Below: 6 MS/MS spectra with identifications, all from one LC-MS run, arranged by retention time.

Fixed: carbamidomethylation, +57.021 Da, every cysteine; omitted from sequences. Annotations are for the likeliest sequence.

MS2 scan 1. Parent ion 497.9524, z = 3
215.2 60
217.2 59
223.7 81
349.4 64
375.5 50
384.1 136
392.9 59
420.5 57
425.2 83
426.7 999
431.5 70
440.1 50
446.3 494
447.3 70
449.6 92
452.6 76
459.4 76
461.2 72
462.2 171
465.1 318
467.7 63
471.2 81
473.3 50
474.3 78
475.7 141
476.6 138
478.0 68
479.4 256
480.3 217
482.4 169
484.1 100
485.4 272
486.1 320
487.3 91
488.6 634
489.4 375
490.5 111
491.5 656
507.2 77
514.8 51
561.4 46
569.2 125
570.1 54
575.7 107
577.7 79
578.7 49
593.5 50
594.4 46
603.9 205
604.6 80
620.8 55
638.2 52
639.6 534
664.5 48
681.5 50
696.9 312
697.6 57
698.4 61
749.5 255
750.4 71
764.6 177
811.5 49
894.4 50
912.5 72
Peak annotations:
| m/z | ion |
|---|---|
| 446.3 | y4 |
| 223.7 | y4++ |
| 681.5 | y6 +TK(+6) |
| 471.2 | y8++ +FL |
| 575.7 | y10++ +HA |
| 384.1 | y10+++ |
| 603.9 | y11++ +G |
| 639.6 | y12++ +A |
| 426.7 | y12+++ |
| 696.9 | y13++ +D |
| 465.1 | y13+++ |
| 215.2 | b2 +VD |
| 698.4 | b7 |
| 811.5 | b8 +L |
| 912.5 | b9 +T |
| 462.2 | b5-H2O |
| 447.3 | y4 isotope |
Match: VDAGHAFLTK(+6)PPAR(+6) (confidence 99%)
Formula: C55[13C]12H106N20O18; Theoretical neutral mass: 1490.8397 Da

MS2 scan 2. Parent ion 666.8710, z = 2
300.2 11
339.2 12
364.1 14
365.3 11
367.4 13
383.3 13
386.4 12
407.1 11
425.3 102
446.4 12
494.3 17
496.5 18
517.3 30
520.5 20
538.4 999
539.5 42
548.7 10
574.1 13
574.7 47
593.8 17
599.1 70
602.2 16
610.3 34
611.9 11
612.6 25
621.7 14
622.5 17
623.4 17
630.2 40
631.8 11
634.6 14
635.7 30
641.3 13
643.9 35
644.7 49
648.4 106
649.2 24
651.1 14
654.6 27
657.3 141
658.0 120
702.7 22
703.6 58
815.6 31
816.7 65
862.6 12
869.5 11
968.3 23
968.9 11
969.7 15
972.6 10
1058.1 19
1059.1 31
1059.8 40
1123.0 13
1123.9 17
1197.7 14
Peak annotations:
| m/z | ion |
|---|---|
| 703.6 | y7 |
| 816.7 | y8 +L |
| 1059.8 | y11 +SGV |
| 517.3 | b5 |
| 612.6 | b6-H2O |
Match: LCSGVLGTVVHGK(+6) (confidence 90%)
Formula: C51[13C]6H99N17O17S; Theoretical neutral mass: 1331.7327 Da

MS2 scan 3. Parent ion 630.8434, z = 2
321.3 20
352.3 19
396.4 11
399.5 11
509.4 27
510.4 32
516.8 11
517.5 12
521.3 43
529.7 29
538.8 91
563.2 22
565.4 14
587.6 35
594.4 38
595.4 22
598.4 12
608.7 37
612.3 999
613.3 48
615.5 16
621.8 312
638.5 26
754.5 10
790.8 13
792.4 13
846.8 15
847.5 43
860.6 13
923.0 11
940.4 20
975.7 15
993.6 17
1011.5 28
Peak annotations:
| m/z | ion |
|---|---|
| 321.3 | y3 +APK(+6) |
| 847.5 | y7 |
| 538.8 | y9++ +TQ |
| 1011.5 | b9 |
| 621.8 | precursor-H2O++ |
Match: ALTQGPWWAPK(+6) (confidence 99%)
Formula: C55[13C]6H87N15O14; Theoretical neutral mass: 1259.6758 Da

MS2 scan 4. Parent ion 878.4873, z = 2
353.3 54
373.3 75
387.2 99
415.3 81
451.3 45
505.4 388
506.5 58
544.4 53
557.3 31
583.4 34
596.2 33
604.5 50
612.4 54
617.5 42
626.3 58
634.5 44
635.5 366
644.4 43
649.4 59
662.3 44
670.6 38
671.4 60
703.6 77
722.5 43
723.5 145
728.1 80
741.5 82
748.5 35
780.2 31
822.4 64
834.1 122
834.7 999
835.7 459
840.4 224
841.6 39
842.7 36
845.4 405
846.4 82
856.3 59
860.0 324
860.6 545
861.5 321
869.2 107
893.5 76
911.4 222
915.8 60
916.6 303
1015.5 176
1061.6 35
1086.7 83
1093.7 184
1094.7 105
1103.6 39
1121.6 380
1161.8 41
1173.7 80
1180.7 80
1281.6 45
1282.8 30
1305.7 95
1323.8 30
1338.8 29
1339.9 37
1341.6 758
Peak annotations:
| m/z | ion |
|---|---|
| 451.3 | y4 |
| 635.5 | y6 +PS |
| 748.5 | y7 +I |
| 845.4 | y8 +P |
| 916.6 | y9 +A |
| 1015.5 | y10 +V |
| 1086.7 | y11 +A |
| 1173.7 | y12 +S |
| 1341.6 | y14 +PA |
| 671.4 | y14++ |
| 728.1 | y15++ +L |
| 415.3 | b4 |
| 583.4 | b6 +PA |
| 741.5 | b8 +SA |
| 840.4 | b9 +V |
| 911.4 | b10 +A |
| 1121.6 | b12 +PI |
| 1305.7 | b14 +PS |
| 1323.8 | y14-H2O |
| 723.5 | b8-H2O |
| 822.4 | b9-H2O |
| 893.5 | b10-H2O |
| 1103.6 | b12-H2O |
| 387.2 | a4 |
| 869.2 | precursor-H2O++ |
| 846.4 | y8 isotope |
Match: GPFLPASAVAPIPSPSNK(+6) (confidence 99%)
Formula: C75[13C]6H128N20O23; Theoretical neutral mass: 1754.9662 Da

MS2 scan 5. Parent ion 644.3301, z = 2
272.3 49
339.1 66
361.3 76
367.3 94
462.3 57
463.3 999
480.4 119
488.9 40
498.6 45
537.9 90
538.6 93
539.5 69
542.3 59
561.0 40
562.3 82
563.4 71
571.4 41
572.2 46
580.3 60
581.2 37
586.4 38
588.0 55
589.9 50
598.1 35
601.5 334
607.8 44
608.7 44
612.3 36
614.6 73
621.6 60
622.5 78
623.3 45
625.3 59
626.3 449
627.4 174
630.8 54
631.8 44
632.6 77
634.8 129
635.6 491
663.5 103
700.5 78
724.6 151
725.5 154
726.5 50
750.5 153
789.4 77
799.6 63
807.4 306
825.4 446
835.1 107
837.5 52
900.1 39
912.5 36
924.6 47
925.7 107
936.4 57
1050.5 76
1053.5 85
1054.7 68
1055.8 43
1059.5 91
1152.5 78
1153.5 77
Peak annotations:
| m/z | ion |
|---|---|
| 463.3 | y5 |
| 562.3 | y6 +V |
| 663.5 | y7 +T |
| 750.5 | y8 +S |
| 936.4 | y9 +W |
| 542.3 | y10++ +F |
| 625.3 | b5 |
| 825.4 | b7 +TV |
| 1050.5 | b10 +PGA |
| 807.4 | b7-H2O |
| 635.6 | precursor-H2O++ |
Match: GFFWSTVPGAGR(+6) (confidence 99%)
Formula: C55[13C]6H84N16O15; Theoretical neutral mass: 1286.6503 Da

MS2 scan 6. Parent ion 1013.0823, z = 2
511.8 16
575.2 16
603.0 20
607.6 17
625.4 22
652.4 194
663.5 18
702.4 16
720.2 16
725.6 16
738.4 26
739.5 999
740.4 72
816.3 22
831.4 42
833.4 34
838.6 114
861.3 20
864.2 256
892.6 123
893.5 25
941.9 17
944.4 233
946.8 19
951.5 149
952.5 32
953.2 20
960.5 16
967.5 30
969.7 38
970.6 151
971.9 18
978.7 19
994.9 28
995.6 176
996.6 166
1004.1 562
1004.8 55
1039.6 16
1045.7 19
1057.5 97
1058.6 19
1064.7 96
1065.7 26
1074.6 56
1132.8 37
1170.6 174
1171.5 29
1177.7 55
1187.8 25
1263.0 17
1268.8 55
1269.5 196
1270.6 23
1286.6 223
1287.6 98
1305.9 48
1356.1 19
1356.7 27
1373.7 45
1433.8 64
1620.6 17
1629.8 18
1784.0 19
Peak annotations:
| m/z | ion |
|---|---|
| 652.4 | y6 |
| 739.5 | y7 +S |
| 838.6 | y8 +V |
| 951.5 | y9 +L |
| 1064.7 | y10 +I |
| 1177.7 | y11 +I |
| 1305.9 | y12 +Q |
| 1433.8 | y13 +Q |
| 864.2 | y16++ +PPV |
| 892.6 | y17++ +G |
| 1074.6 | b10 |
| 1187.8 | b11 +L |
| 1286.6 | b12 +V |
| 1373.7 | b13 +S |
| 831.4 | b8-NH3 |
| 944.4 | b9-NH3 |
| 1057.5 | b10-NH3 |
| 1170.6 | b11-NH3 |
| 1268.8 | b12-H2O |
| 1356.7 | b13-NH3 |
| 1004.1 | precursor-H2O++ |
| 740.4 | y7 isotope |
| 952.5 | y9 isotope |
| 1058.6 | b10-NH3 isotope |
| 1065.7 | y10 isotope |
| 1171.5 | b11-NH3 isotope |
| 1287.6 | b12 isotope |
Match: QLGPPVQQIILVSPMGVSR(+6) (confidence 99%)
Formula: C84[13C]6H155N25O25S; Theoretical neutral mass: 2024.1548 Da

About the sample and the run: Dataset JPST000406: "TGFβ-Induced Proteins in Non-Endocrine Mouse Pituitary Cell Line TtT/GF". Sample species: Mus musculus. Recorded for this sample: strain: TtT/GF; material: cultured cells; silac mix: vehicle (light) and TGFβ (heavy); fraction: fraction 23. The peptides result from digestion with trypsin. Recorded on LTQ Orbitrap. MS2 resolution: low (0.5 m/z tolerance).